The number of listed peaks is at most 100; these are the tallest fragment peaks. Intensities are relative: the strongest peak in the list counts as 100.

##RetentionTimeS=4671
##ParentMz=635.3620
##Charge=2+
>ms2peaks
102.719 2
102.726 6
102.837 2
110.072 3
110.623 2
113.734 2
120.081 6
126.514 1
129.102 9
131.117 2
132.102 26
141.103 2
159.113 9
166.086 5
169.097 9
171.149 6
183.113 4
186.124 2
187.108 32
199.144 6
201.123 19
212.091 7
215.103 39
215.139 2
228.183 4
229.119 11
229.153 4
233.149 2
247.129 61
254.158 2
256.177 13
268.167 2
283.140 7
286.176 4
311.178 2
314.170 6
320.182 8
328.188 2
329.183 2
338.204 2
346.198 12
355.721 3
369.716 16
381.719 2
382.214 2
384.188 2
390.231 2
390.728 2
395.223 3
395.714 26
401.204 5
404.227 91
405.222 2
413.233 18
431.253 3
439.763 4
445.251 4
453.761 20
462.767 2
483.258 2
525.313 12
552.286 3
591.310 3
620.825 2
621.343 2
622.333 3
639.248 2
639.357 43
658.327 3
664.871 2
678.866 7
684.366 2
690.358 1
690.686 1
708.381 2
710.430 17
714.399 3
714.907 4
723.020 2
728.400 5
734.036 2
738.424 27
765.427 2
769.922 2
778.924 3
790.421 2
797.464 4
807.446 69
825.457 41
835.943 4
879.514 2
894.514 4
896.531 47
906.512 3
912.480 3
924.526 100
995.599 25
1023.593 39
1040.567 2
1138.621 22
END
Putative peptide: RVPTANVSVVDL
Confidence: 0.99
Calculated monoisotopic mass: 1268.7089 Da
Precursor mass error: +0.5 ppm
Share of listed intensity explained: 80%
From protein: Glyceraldehyde-3-phosphate dehydrogenase (GAPDH, P04406)
Protein's organism: Homo sapiens
Neutral mass: 1268.709 Da
Order taken from the database: R1-V2, P3-A5
Explained peaks: y1 = 132.102, VS-CO internal = 159.113, VS-H2O internal = 169.097, VV-CO internal = 171.149, VS internal = 187.108, VV internal = 199.144, VD internal = 215.103, a2 = 228.183, y2-H2O = 229.119, y2 = 247.129, b2 = 256.177, VSV-H2O internal = 268.167, VSV internal = 286.176, b6-H2O++ = 311.178, VVD internal = 314.170, b6++ = 320.182, y3-H2O = 328.188, y3 = 346.198, b7++ = 369.716, PTAN internal = 384.188, SVVD internal = 401.204, b8-H2O++ = 404.227, b8++ = 413.233, b9-H2O++ = 453.761, b9++ = 462.767, PTANV internal = 483.258, b5 = 525.313, b6-H2O = 621.343, b6-NH3 = 622.333, b6 = 639.357, a7 = 710.430, b7 = 738.424, a8 = 797.464, b8-H2O = 807.446, b8 = 825.457, a9 = 896.531, b9-H2O = 906.512, b9 = 924.526, a10 = 995.599, b10 = 1023.593, b11 = 1138.621

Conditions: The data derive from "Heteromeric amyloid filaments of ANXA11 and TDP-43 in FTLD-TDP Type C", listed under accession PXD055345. Sample: Homo sapiens. Conditions of this sample: material: prefrontal cortex, sarkosyl-insoluble filament extract; clinical group: FTLD-TDP type C; extract: sarkosyl-insoluble, chymotrypsin digest; fraction: 3. Digestion of the proteins employed chymotrypsin. The measurements used Q Exactive Plus as the mass spectrometer and HCD for fragmentation.